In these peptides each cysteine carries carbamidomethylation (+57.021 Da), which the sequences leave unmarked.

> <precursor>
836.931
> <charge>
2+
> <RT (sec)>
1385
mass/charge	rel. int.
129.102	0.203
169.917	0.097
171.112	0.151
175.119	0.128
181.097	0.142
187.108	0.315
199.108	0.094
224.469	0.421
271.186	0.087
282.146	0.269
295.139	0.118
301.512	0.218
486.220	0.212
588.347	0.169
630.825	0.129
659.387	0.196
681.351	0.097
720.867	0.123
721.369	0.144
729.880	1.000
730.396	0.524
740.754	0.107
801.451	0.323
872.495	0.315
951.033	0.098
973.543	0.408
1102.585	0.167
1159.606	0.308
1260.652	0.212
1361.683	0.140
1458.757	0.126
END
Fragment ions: y1-H2O+ at 129.102; int. PT-CO at 171.112; int. PT-H2O at 181.097; a2+ at 187.108; int. PT at 199.108; int. PTTGE at 486.220; y5+ at 588.347; y13++ at 630.825; y6+ at 659.387; y14++ at 681.351; y15-NH3++ at 721.369; y15++ at 729.880; y8+ at 801.451; y9+ at 872.495; y10+ at 973.543; y11+ at 1102.585; y12+ at 1159.606; y13+ at 1260.652; y15+ at 1458.757
Candidates, best first:
1. DVPTTGETAAAAAQNKK: confident
Molecular formula: C69H117N21O27
Theoretical neutral mass: 1671.8428 Da
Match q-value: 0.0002
Neutral mass: 1671.847 Da
Residues the ladder does not order: D1-V2, A13-K17

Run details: Sample from Streptomyces peucetius subsp. caesius. The proteins were cleaved with trypsin. The spectra come from Q Exactive HF, and fragmentation was by HCD.